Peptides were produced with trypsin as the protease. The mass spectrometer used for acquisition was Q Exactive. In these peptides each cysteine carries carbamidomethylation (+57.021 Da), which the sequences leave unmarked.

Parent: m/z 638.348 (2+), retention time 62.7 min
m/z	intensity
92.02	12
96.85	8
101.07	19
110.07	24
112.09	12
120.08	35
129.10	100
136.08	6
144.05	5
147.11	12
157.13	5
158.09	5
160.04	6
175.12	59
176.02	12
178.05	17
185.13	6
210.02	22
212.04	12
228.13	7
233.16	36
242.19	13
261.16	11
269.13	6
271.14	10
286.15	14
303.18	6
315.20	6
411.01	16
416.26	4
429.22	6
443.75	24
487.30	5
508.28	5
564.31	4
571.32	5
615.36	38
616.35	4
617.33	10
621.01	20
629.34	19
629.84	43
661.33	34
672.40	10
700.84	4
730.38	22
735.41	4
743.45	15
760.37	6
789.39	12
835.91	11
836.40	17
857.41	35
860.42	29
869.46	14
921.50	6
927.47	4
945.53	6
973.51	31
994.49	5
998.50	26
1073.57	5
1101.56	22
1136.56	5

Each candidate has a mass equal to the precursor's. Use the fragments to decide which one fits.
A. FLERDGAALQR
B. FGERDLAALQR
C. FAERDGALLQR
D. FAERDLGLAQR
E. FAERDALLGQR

Candidate A. Looking at matched b and y ions, we get 14 for A, 8 for B, 6 for C, 6 for D and 4 for E.

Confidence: 90%
Assigned peaks:
  175.12 y1
  629.84 precursor-NH3²⁺
  615.36 y6
  233.16 a2
  120.08 imm(F)
  661.33 b5
  973.51 b9
  860.42 b8
  998.50 y9-NH3
  443.75 y8²⁺
  1101.56 b10
  730.38 y7
  101.07 imm(Q)
  629.34 precursor-H2O²⁺
  869.46 y8-NH3
  286.15 y2-NH3
  789.39 b7
  112.09 imm(R-NH3)
  261.16 b2
  185.13 internal-AL
  303.18 y2
  158.09 y1-NH3
  508.28 y9²⁺
  157.13 internal-AL-CO
  487.30 y4
  1073.57 a10
  416.26 y3